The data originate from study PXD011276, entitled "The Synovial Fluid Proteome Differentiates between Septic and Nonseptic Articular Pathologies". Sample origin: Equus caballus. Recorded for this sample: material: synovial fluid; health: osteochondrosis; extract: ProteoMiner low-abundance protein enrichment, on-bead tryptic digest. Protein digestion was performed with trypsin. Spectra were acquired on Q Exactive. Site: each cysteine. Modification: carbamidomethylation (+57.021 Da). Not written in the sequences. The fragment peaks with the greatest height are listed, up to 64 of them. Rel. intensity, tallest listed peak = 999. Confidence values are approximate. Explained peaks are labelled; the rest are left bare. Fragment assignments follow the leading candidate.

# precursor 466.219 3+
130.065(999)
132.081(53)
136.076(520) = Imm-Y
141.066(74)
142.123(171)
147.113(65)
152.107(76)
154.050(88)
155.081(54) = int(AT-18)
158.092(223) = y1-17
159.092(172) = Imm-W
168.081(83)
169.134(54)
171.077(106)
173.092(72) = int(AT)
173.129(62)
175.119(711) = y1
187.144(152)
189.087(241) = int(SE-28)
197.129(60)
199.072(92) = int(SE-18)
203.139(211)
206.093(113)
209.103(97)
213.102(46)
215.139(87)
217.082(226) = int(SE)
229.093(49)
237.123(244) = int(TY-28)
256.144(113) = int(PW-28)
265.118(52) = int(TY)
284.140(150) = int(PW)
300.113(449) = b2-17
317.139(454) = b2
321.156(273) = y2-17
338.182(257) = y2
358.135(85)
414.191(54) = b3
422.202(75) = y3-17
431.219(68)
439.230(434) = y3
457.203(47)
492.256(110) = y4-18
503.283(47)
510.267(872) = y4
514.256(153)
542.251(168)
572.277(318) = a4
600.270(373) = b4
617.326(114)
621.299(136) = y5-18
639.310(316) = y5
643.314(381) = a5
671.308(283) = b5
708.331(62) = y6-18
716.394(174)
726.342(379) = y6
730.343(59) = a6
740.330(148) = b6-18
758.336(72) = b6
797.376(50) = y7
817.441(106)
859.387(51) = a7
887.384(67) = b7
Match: CRPWASEATYR - almost certain
Matched intensity: 70% | Bonds covered: 9 of 10 | Precursor neutral mass: 1395.635 Da | Order not fixed by the main ion series: C1-R2